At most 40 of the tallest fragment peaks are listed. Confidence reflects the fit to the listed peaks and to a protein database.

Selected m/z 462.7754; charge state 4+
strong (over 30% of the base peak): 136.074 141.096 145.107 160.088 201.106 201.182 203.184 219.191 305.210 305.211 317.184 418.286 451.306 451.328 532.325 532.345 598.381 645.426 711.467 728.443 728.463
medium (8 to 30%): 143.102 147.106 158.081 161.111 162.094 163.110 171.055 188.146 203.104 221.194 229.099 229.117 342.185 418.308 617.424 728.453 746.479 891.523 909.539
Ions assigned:
598.381: y2 +FK[iTRAQ8plex]
711.467: y3 +L
532.345: b2 +[iTRAQ8plex]-LN
645.426: b3 +I
746.479: b4 +T
909.539: b5 +Y
728.463: b4-H2O
891.523: b5-H2O
617.424: a3
342.185: internal PML
136.074: imm. Y
Match: [iTRAQ8plex]-LNITYPMLFK[iTRAQ8plex]
Match confidence: 99%
Mods: an iTRAQ 8-plex tag on the N-terminus and an iTRAQ 8-plex tag on K10
Theoretical neutral mass: 1847.0840 Da
Matched intensity: 29%
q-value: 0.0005
Observed mass: 1847.072 Da
Order taken from the database: L1-N2, P6-M7, F9-K10

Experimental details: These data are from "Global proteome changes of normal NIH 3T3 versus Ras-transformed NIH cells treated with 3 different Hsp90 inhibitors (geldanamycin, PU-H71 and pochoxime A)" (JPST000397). Source species: Mus musculus. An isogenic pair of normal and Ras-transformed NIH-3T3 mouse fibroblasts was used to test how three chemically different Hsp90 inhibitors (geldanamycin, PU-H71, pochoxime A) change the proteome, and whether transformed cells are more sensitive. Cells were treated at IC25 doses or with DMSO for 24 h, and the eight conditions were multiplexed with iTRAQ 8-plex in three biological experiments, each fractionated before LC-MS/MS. Experimental condition: material: cultured fibroblast cells; time: 24 h treatment; medium: DMEM with 10% fetal bovine serum; mixed in run: normal NIH-3T3 and Ras-transformed NIH-3T3 cells treated with vehicle (DMSO), geldanamycin, PU-H71 or pochoxime A. Peptides were generated by digestion with trypsin. These spectra were measured on TripleTOF 5600.